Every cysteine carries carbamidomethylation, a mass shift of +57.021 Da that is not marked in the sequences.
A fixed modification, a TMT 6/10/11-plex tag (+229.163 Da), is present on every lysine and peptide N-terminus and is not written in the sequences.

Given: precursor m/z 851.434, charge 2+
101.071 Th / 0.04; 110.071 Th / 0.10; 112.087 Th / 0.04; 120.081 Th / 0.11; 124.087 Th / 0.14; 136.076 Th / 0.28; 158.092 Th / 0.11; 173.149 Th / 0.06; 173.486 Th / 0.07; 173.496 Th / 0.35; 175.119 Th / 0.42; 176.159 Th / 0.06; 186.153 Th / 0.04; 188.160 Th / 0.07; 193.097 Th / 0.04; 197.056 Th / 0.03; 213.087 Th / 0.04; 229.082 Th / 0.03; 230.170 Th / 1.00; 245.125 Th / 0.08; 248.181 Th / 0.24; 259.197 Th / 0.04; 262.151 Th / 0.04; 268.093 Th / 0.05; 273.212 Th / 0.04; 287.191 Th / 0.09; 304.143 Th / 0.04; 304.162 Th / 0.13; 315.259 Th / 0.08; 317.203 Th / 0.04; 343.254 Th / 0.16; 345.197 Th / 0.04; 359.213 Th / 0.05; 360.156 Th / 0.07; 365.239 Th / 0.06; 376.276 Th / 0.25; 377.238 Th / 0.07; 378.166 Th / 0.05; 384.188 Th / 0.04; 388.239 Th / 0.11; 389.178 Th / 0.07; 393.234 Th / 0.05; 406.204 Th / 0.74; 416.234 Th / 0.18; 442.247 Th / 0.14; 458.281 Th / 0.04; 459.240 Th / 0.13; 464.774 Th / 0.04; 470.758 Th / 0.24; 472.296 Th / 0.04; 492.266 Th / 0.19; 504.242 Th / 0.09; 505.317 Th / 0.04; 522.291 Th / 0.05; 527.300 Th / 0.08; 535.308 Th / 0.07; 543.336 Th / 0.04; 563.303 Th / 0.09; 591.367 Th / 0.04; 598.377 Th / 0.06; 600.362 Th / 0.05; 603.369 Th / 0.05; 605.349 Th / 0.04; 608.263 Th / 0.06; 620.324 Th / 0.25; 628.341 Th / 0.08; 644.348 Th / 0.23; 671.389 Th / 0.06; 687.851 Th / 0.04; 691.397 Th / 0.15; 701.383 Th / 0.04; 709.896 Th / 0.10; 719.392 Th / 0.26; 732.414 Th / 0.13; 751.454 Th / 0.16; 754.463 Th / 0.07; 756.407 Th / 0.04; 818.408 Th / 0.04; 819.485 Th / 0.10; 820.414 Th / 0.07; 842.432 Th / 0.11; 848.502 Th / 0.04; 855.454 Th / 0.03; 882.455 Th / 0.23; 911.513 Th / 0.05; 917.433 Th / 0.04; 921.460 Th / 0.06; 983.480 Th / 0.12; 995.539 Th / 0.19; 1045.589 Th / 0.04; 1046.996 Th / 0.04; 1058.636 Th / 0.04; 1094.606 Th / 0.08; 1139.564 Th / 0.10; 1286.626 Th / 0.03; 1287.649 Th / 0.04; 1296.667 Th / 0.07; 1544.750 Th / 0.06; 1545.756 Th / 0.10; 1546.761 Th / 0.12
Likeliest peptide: GEFGVYLVSDGSSR - 0.99
PTMs: only the fixed ones; Elemental formula: C72[13C]4H117N18[15N]O25; Calculated monoisotopic mass: 1700.8573 Da; Explained intensity: 48%; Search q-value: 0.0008
Ions assigned: 175.119 is y1 +R, 262.151 is y2 +S, 406.204 is y4 +GS, 608.263 is y6 +SD, 820.414 is y8 +LV, 983.480 is y9 +Y, 1139.564 is y11 +GV, 1286.626 is y12 +F, 287.191 is b1 +G, 416.234 is b2 +E, 563.303 is b3 +F, 620.324 is b4 +G, 719.392 is b5 +V, 882.455 is b6 +Y, 995.539 is b7 +L, 1094.606 is b8 +V, 1296.667 is b10 +SD, 158.092 is y1-NH3, 245.125 is y2-NH3, 389.178 is y4-NH3, 701.383 is b5-H2O, 259.197 is a1, 388.239 is a2, 535.308 is a3, 691.397 is a5, 842.432 is precursor-H2O++, 112.087 is imm(R-NH3), 120.081 is imm(F), 136.076 is imm(Y), 230.170 is tag ion

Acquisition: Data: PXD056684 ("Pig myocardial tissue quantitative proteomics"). Source organism: Sus scrofa domesticus. The sample: strain: Large White; material: myocardial tissue. Proteins were proteolysed with trypsin. Acquired on Orbitrap Fusion with HCD.